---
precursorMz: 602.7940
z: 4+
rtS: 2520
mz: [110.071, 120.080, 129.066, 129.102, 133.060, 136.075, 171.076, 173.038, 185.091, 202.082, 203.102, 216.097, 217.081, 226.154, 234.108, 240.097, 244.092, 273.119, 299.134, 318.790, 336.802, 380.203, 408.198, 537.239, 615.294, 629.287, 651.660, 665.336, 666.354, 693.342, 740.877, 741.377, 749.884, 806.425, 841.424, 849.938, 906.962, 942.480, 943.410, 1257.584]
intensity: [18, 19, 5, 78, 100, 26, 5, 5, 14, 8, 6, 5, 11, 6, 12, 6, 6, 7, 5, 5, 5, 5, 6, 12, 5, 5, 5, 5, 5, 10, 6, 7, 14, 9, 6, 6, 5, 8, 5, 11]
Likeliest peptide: GVNHEKYDNSLKIISNASCTTN, probability 99%
Monoisotopic mass: 2407.1438 Da; Precursor error: +1.3 ppm; Cleavages seen: 12 of 21; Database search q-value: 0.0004; Source protein: Glyceraldehyde-3-phosphate dehydrogenase (GAPDH, P04406); Protein's organism: Homo sapiens; Order taken from the database: G1-H4, Y7-L11, S18-T20
Marked peaks:
133.060: y1
129.102: a2
136.075: imm. Y
110.071: imm. H
749.884: b13^2
185.091: int(TT-H2O)
234.108: y2
537.239: b5
217.081: y2-NH3
1257.584: b11
693.342: b12^2
806.425: b14^2
202.082: int(NS)
942.480: b17^2
273.119: int(SNA)
741.377: b13-NH3^2
841.424: b15-NH3^2
740.877: b13-H2O^2
408.198: b4
849.938: b15^2
203.102: int(TT)
906.962: b16^2
216.097: y2-H2O
380.203: a4
665.336: b6

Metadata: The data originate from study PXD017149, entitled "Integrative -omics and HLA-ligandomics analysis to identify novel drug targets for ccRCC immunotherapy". Source organism: Homo sapiens. Experimental condition: material: tumor tissue; clinical group: clear cell renal cell carcinoma; extract: HLA class II peptides (Tü39 and L243 immunoprecipitation). No protease step here; the peptides were measured undigested. Spectra from LTQ Orbitrap, fragmentation method HCD.